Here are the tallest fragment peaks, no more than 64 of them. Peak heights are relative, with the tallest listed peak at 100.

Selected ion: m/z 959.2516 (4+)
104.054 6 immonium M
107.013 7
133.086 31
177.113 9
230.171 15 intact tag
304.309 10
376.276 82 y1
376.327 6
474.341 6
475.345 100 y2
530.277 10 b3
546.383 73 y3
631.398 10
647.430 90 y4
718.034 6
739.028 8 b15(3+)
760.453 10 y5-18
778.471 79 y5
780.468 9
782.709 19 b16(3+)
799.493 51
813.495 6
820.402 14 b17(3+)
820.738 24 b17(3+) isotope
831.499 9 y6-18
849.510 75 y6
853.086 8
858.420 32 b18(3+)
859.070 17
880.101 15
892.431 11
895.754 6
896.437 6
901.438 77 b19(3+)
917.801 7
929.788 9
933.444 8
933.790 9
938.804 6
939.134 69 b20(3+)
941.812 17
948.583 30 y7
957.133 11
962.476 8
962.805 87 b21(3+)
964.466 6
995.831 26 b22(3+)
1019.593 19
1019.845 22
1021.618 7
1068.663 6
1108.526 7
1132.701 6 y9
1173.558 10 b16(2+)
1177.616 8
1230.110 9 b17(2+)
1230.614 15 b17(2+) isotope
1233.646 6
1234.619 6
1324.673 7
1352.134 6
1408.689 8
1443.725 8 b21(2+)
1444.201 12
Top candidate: (+229.16)-GQDM(+15.99)ETEAHQNK(+229.16)LEEMINELAVAMTAVK(+229.16)
Probability: 80%
Close rivals: (+229.16)-GQDMETEAHQNK(+229.16)LEEM(+15.99)INELAVAMTAVK(+229.16) - 15%
Localization is not certain.
Protein: Transmembrane emp24 domain-containing protein 2 (Tmed2, Q63524)
Precursor neutral mass: 3832.977 Da

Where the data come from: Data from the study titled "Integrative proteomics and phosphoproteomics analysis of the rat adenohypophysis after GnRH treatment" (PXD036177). This sample is of Rattus norvegicus origin. Recorded for this sample: material: adenohypophysis; multiplexed conditions: negative control and GnRH (gonadorelin) treated. The digestion used trypsin. MS2 spectra: HCD, acquired on Q Exactive HF.